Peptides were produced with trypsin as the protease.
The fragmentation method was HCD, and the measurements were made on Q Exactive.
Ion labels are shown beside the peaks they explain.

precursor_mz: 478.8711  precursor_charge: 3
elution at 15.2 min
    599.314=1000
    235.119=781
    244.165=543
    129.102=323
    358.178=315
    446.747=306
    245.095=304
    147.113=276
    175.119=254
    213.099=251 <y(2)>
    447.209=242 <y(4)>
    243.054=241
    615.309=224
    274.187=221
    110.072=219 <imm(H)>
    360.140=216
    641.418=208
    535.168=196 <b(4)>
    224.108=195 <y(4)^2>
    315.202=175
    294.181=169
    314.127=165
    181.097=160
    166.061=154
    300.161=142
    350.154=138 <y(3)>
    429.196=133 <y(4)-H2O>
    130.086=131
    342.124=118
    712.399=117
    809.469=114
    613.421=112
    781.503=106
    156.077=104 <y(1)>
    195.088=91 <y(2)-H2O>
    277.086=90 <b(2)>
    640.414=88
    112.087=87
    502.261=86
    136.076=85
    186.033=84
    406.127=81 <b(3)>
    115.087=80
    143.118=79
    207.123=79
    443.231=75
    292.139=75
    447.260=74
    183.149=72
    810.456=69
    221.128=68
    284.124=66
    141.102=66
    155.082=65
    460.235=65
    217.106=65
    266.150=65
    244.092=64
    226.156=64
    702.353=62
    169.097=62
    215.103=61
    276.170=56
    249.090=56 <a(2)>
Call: M[Oxidation]EEEPADGIPHGH
Est. probability: 90%
PTMs: oxidation on M1 | Molecular formula: C59H87N17O23S | Share of listed intensity explained: 17% | Bonds covered: 7 of 12 | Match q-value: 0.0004 | From protein: N-acetyltransferase domain-containing protein (BJF96_g2647, A0A2J8CBJ6) | Organism: Verticillium dahliae | Residues the ladder does not order: M1-E2, P5-I9